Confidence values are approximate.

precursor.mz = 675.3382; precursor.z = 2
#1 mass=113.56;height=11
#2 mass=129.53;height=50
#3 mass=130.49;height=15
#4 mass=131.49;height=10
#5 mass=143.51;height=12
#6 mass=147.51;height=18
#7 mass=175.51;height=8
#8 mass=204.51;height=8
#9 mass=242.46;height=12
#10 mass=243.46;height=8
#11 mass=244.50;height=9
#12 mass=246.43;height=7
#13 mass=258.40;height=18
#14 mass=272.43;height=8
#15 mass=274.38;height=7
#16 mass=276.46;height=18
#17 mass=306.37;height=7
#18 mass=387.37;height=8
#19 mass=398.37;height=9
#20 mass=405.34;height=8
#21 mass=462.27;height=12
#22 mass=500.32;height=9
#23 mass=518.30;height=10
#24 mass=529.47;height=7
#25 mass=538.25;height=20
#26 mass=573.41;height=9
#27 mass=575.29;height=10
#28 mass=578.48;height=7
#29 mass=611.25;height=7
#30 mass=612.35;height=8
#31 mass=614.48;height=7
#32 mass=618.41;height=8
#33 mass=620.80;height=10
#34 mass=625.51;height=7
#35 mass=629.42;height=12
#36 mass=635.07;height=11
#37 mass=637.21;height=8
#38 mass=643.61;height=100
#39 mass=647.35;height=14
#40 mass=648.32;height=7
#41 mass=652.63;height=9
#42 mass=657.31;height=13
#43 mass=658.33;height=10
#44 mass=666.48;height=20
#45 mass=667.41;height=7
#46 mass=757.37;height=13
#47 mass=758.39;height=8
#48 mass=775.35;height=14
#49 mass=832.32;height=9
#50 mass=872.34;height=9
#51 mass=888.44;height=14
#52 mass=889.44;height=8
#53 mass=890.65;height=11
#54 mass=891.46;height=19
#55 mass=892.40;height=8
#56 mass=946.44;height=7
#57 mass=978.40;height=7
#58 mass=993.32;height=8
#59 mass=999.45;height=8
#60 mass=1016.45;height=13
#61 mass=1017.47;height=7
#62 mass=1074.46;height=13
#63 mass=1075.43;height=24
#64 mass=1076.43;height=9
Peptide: [Carbamidomethyl]-M[Oxidation]EQLKEIEEK (90%)
Modified residues: carbamidomethylation on the N-terminus and oxidation on M1; Precursor error: +5.5 ppm; Cleavages seen: 8 of 9; Observed mass: 1348.662 Da
Assigned peaks:
ion	m/z
y3	405.34
b3	462.27
y4	518.30
y9 2+	573.41
b4	575.29
y5-H2O	629.42
y5	647.35
y5 isotope	648.32
precursor-H2O 2+	666.48
y6-H2O	757.37
y6-H2O isotope	758.39
y6	775.35
b6	832.32
y7	888.44
y7 isotope	889.44
y8-NH3	999.45
y8	1016.45
y8 isotope	1017.47
b8	1074.46

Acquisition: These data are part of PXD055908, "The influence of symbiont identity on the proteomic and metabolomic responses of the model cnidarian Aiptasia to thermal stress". Derived from Exaiptasia diaphana. Host fraction separated from symbionts by centrifugation, freeze-dried; proteins from metabolite-extraction pellet by filter-aided prep (SDC, reduction, alkylation, trypsin), C18 desalting; nanoLC C18 gradient, Orbitrap Fusion Lumos DDA top-20 HCD, ion-trap MS2. The sample: material: host tissue fraction (symbionts removed). Digest: trypsin. Recorded with HCD fragmentation (instrument: Orbitrap Fusion Lumos). Expect fragment mass errors of up to 0.5 m/z.